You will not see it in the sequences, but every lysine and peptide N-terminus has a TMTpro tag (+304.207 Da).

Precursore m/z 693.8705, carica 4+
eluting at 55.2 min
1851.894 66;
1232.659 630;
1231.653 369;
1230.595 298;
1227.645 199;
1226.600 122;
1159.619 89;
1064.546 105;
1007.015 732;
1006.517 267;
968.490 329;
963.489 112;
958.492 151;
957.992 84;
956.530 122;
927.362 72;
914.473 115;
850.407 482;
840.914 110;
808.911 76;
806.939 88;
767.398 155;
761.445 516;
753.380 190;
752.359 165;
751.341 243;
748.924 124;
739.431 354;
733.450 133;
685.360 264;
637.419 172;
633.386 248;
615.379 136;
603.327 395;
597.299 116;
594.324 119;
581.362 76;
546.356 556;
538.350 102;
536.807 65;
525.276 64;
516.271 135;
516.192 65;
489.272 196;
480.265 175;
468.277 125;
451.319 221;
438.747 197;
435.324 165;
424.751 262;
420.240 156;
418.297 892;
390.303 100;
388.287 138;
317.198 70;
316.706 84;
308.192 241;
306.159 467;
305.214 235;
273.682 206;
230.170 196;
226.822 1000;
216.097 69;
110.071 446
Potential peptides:
1. IQSQPSSEDKTIVTQTDMR (prob. 99%)
Chemical formula: C104[13C]14H200N28[15N]4O41S | Precursor mass error: -3.3 ppm | Backbone bonds with an ion: 12 of 18 | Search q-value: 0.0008 | Species: Bdellovibrio bacteriovorus | Measured neutral mass: 2771.453 Da
Labelled peaks:
306.159  y2+
751.341  y6+
850.407  y7+
963.489  y8+
1064.546  y9+
748.924  y10++
914.473  y13++
957.992  y14++
1006.517  y15++
418.297  b1+
546.356  b2+
633.386  b3+
761.445  b4+
615.379  b3-H2O+
390.303  a1+
733.450  a4+
516.192  int PSSED
305.214  whole tag
958.492  y14++ isotope

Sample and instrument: The sample derives from Bdellovibrio bacteriovorus HD100. Proteins were cut into peptides with trypsin. The instrument used was Orbitrap Fusion Lumos.